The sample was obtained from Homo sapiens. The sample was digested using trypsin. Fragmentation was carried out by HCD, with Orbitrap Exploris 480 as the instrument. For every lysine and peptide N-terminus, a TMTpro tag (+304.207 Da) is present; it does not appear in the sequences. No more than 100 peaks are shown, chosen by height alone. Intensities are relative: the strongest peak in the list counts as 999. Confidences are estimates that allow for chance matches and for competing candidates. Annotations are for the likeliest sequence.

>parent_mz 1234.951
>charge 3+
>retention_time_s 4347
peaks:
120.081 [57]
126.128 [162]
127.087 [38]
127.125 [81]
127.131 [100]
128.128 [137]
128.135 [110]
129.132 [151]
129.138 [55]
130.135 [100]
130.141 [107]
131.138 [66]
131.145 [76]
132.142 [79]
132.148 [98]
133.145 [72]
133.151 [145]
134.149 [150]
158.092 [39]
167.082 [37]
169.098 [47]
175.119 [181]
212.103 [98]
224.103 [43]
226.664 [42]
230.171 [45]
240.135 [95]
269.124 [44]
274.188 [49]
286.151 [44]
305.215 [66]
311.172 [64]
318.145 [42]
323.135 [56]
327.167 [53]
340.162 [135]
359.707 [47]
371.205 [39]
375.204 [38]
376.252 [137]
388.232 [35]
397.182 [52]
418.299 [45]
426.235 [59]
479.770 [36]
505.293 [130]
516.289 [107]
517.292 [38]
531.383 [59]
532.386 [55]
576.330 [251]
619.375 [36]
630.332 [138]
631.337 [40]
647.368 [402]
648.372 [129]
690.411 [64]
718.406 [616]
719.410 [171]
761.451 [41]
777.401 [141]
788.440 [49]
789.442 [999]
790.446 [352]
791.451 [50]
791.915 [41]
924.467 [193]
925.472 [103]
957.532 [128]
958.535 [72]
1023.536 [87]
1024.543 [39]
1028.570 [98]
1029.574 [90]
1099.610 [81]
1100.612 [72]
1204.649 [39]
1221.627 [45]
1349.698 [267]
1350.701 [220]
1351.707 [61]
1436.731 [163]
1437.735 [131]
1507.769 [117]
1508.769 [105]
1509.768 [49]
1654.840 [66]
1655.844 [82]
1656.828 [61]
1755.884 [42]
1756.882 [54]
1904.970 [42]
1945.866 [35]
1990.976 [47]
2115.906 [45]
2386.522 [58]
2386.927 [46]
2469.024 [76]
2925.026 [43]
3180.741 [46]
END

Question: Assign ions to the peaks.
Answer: 175.119 [y1 +R], 274.188 [y2 +V], 388.232 [y3 +N], 516.289 [y5 +GA], 630.332 [y6 +N], 777.401 [y7 +F], 924.467 [y8 +F], 1023.536 [y9 +V], 1349.698 [y12 +PTQ], 1436.731 [y13 +S], 1507.769 [y14 +A], 1654.840 [y15 +F], 1755.884 [y16 +T], 376.252 [b1 +A], 505.293 [b2 +E], 576.330 [b3 +A], 647.368 [b4 +A], 718.406 [b5 +A], 789.442 [b6 +A], 957.532 [b8 +PA], 1028.570 [b9 +A], 1099.610 [b10 +A], 158.092 [y1-NH3], 371.205 [y3-NH3], 619.375 [a4], 690.411 [a5], 761.451 [a6], 169.098 [int. AP], 212.103 [int. PN], 240.135 [int. AAP], 269.124 [int. GPN], 311.172 [int. AAAP], 327.167 [int. PTQ], 340.162 [int. PNQ], 375.204 [int. QVF], 397.182 [int. GPNQ], 426.235 [int. PTQV], 120.081 [F immonium], 305.215 [whole tag], 126.128 [reporter ion], 127.125 [reporter ion], 127.131 [reporter ion], 128.128 [reporter ion], 128.135 [reporter ion], 129.132 [reporter ion], 129.138 [reporter ion], 130.135 [reporter ion], 130.141 [reporter ion], 131.138 [reporter ion], 131.145 [reporter ion], 132.142 [reporter ion], 132.148 [reporter ion], 133.145 [reporter ion], 133.151 [reporter ion], 134.149 [reporter ion], 517.292 [y5 isotope], 631.337 [y6 isotope], 648.372 [b4 isotope], 719.410 [b5 isotope], 790.446 [b6 isotope], 791.451 [b6 2nd isotope], 925.472 [y8 isotope], 958.535 [b8 isotope], 1024.543 [y9 isotope], 1029.574 [b9 isotope], 1100.612 [b10 isotope], 1350.701 [y12 isotope], 1351.707 [y12 2nd isotope], 1437.735 [y13 isotope], 1508.769 [y14 isotope], 1509.768 [y14 2nd isotope], 1655.844 [y15 isotope], 1756.882 [y16 isotope]

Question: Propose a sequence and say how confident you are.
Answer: AEAAAAPAAASGPNQMSFTFASPTQVFFNGANVR
Assignment confidence: 99%

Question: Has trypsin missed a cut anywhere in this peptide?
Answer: No.

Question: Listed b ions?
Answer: b1, b2, b3, b4, b5, b6, b8, b9 and b10.

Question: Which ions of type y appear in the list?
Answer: y1, y2, y3, y5, y6, y7, y8, y9, y12, y13, y14, y15 and y16.